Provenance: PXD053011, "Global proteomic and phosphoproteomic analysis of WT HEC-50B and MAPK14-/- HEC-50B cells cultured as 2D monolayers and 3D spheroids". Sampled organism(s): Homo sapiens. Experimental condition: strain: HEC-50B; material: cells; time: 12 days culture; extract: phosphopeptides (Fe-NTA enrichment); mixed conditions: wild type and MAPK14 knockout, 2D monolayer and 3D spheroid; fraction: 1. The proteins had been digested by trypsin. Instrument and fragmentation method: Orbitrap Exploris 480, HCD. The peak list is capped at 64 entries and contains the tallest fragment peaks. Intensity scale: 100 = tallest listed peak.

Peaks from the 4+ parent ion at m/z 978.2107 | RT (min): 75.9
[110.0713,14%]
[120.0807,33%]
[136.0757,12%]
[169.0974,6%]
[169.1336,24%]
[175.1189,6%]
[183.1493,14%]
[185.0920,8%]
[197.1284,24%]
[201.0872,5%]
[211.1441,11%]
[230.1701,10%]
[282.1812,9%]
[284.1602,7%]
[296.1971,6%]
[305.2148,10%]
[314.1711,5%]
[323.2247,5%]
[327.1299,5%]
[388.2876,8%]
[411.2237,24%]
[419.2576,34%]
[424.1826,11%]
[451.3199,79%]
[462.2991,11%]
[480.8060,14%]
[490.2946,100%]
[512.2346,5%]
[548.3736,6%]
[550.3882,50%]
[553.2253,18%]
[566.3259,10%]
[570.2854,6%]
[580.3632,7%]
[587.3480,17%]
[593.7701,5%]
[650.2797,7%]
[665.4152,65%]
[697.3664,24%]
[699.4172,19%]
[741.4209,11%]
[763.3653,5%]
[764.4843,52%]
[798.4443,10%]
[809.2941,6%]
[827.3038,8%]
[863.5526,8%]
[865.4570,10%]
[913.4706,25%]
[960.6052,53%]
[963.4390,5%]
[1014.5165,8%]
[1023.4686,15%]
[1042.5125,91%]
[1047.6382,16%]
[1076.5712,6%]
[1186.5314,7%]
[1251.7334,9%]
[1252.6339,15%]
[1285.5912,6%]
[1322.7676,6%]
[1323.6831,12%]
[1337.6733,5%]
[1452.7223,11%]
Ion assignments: 490.2946 [b2] | 1042.5125 [b8] | 451.3199 [y1] | 665.4152 [y3] | 960.6052 [y6] | 764.4843 [y4] | 550.3882 [y2] | 419.2576 [b1] | 120.0807 [imm(F)] | 913.4706 [b7] | 169.1336 [int PV-28] | 411.2237 [int EPLA] | 197.1284 [int PV] | 553.2253 [int PPGGDE] | 587.3480 [b3] | 1047.6382 [y7] | 480.8060 [y6^2] | 183.1493 [int PL-28] | 1323.6831 [b11] | 462.2991 [a2] | 424.1826 [int PPGGD] | 1452.7223 [b12] | 741.4209 [b5] | 211.1441 [int PL] | 305.2148 [intact tag] | 798.4443 [b6] | 282.1812 [int PLA] | 1251.7334 [y9] | 863.5526 [y5] | 1014.5165 [a8] | 185.0920 [int SP] | 284.1602 [int SPV] | 1322.7676 [y10] | 169.0974 [int AP] | 296.1971 [int PVV] | 201.0872 [int AE] | 314.1711 [int LAE] | 327.1299 [int PGGD]
Shortlist:
1. [+304.2071]-NAPPGGDEPLAETES[+79.9663]ES[+79.9663]EAELAGFSPVVDVK[+304.2071] (tentative)
2. [+304.2071]-NAPPGGDEPLAET[+79.9663]ES[+79.9663]ESEAELAGFSPVVDVK[+304.2071] (speculative)
3. [+304.2071]-NAPPGGDEPLAET[+79.9663]ESES[+79.9663]EAELAGFSPVVDVK[+304.2071] (speculative)
The site of the modification is ambiguous.
Protein's organism: Homo sapiens